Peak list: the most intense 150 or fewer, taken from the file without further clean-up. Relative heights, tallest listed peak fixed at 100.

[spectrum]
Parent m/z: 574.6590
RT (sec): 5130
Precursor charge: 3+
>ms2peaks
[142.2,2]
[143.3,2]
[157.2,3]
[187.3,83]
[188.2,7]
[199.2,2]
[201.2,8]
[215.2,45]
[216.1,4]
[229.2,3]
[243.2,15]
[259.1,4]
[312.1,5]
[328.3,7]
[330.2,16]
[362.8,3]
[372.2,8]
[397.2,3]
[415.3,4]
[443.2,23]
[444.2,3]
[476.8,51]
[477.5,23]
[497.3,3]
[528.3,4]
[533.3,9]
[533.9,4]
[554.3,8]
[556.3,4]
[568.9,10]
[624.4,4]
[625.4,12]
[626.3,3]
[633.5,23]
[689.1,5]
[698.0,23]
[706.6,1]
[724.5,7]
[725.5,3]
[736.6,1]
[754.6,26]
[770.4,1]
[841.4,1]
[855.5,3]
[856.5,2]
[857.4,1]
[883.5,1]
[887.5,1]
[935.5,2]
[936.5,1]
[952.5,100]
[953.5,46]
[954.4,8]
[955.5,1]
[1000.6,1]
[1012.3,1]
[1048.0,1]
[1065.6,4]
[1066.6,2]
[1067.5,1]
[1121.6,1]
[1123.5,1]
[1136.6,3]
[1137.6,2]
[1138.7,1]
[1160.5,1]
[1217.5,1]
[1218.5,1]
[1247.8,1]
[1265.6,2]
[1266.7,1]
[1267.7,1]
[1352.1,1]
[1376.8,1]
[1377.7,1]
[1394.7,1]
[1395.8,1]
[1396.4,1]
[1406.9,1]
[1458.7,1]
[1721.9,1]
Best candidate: REKGDLALALMITYK
ID confidence: low
Competing matches: SQRAGLQFPVGRIHR (very low)
Measured neutral mass: 1720.955 Da
Marked peaks (best match):
mz,ion
328.3,y5++
397.2,b3-NH3
443.2,a4
476.8,y8++
698.0,b13-H2O++
952.5,y8
953.5,y8 isotope
1136.6,y10
1137.6,y10 isotope

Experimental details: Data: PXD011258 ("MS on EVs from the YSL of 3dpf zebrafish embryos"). Organism: Danio rerio. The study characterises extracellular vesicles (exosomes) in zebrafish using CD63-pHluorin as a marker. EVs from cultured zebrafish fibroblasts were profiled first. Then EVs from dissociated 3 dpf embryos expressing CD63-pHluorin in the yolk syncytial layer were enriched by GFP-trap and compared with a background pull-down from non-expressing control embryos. Sample conditions: material: extracellular vesicles. Digestion of the proteins employed trypsin. Tandem mass spectra were obtained on LTQ Orbitrap by means of HCD fragmentation. Fragments were measured at unit resolution, so match them within 0.5 m/z.